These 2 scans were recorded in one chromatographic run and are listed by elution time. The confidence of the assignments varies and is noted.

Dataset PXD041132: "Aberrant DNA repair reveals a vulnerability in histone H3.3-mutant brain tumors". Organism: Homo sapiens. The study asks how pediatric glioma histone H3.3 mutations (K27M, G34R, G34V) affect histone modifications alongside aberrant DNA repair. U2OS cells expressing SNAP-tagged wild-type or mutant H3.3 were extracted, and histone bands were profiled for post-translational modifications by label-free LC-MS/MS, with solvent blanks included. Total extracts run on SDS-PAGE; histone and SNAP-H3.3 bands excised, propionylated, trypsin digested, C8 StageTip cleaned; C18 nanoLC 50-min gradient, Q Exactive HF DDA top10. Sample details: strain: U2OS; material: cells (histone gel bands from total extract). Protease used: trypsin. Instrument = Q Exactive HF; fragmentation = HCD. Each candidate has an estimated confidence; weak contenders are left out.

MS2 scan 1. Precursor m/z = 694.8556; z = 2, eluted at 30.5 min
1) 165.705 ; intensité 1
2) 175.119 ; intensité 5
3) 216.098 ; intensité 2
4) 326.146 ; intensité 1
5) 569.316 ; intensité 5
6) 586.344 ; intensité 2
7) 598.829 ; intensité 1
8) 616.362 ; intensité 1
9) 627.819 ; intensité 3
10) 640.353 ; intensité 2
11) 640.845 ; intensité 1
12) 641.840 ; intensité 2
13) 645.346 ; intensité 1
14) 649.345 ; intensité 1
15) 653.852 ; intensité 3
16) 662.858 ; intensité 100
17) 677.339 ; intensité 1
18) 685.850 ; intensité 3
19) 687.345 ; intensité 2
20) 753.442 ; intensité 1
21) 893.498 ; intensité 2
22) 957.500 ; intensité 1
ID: GASQAGM[Oxidation]LAPGTRR - 60%
Peak labels: 175.12 y1 +R, 586.34 y5, 216.10 b3 +GAS, 569.32 y5-NH3, 640.35 y6-NH3, 753.44 y7-NH3, 957.50 y9-NH3, 326.15 b4-H2O, 662.86 parent-CH4SO++, 685.85 parent-H2O++

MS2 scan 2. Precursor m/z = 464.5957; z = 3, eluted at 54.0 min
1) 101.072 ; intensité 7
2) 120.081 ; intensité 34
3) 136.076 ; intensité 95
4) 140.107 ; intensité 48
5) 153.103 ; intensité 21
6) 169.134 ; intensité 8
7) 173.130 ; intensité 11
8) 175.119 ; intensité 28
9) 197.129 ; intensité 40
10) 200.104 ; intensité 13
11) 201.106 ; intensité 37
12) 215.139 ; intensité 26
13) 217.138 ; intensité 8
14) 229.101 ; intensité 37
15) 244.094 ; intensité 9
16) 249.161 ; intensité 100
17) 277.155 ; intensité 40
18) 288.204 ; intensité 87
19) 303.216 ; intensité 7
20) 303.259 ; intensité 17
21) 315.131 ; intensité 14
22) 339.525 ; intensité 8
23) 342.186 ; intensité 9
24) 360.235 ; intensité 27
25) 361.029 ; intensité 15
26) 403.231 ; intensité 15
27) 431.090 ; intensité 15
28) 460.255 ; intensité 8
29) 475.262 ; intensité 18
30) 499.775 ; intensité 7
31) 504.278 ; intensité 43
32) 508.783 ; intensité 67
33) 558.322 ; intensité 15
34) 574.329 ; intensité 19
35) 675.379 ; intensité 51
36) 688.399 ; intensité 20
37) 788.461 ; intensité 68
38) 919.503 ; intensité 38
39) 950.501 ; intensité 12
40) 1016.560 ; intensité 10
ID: YIVPMLTVDGKR - 99%
Elemental formula: C63H106N16O17S | Precursor mass error: +0.7 ppm | Cleavages seen: 10 of 11 | Source protein: Aldo-keto reductase family 1 member A1 (AKR1A1, P14550)
Peak labels: 175.12 y1 +R, 303.22 y2 +K, 360.24 y3 +G, 475.26 y4 +D, 574.33 y5 +V, 675.38 y6 +T, 788.46 y7 +L, 919.50 y8 +M, 460.26 y8++, 1016.56 y9 +P, 508.78 y9++, 339.53 y9+++, 558.32 y10++ +V, 277.16 b2 +YI, 499.78 y9-H2O++, 249.16 a2, 169.13 int(VP-CO), 197.13 int(VP), 201.11 int(PM-CO), 215.14 int(LT), 229.10 int(PM), 342.19 int(PML), 136.08 immonium Y